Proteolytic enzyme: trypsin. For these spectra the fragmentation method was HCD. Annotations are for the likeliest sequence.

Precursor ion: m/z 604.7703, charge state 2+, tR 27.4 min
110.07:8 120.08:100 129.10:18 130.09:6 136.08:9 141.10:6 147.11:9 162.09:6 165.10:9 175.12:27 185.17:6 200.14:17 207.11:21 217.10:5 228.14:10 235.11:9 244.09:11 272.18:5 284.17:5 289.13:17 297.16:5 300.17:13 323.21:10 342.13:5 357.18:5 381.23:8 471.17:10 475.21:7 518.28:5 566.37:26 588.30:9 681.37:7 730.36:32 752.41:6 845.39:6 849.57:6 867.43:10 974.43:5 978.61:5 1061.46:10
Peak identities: 147.11 (y1 +K), 518.28 (y4 +EEI), 730.36 (y6 +PD), 845.39 (y7 +D), 974.43 (y8 +E), 1061.46 (y9 +S), 235.11 (b2 +FS), 129.10 (y1-H2O), 130.09 (y1-NH3), 217.10 (b2-H2O), 207.11 (a2), 342.13 (int EDP), 471.17 (int PDEE), 120.08 (imm. F)
What it could be:
1. FSEDPDEEIK, probability 99%
Elemental formula: C52H77N11O22
Monoisotopic mass: 1207.5245 Da
Error: +1.3 ppm
Explained intensity: 49%
Cleavages seen: 6 of 9
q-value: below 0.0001
Residues the ladder does not order: P5-D6, E7-I9